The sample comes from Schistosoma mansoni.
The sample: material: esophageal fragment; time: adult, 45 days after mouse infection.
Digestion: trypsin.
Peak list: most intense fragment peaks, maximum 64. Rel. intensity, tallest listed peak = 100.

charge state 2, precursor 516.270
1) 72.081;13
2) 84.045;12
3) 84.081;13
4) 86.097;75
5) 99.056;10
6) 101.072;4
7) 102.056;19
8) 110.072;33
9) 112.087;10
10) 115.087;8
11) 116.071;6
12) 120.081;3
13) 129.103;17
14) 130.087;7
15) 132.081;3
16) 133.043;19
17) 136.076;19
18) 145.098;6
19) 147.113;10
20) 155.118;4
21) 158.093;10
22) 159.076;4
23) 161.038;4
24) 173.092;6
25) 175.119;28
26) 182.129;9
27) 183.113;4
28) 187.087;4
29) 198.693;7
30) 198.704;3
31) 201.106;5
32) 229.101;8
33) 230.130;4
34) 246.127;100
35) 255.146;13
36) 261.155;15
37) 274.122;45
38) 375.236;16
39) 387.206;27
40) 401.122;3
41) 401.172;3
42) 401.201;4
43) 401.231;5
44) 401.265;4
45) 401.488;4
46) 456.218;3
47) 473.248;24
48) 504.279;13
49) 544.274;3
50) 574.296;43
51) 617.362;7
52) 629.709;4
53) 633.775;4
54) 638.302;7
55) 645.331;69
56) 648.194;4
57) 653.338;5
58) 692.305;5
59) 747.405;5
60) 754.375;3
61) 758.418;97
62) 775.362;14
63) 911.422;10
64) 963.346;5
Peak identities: 246.127 [a2+]; 758.418 [y8+]; 86.097 [imm(L/I)]; 645.331 [y7+]; 274.122 [b2+]; 574.296 [y6+]; 175.119 [y1+]; 387.206 [b3+]; 473.248 [y5+]; 133.043 [a1+]; 255.146 [y2-NH3+]; 112.087 [imm(R-NH3)]; 158.093 [y1-NH3+]; 173.092 [internal AT]; 145.098 [internal AT-CO]; 159.076 [internal TG]; 456.218 [y5-NH3+]
Putative peptide: C[Carbamidomethyl]LLATGGSPR - confident, 99%
Formula: C42H74N14O14S
Calculated monoisotopic mass: 1030.5230 Da
Cleavages seen: 5 of 9
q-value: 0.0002
From protein: Disulfide oxidoreductase, putative (A0A3Q0KMX7)
Protein positions: 366-375
Organism: Schistosoma mansoni
Precursor neutral mass: 1030.525 Da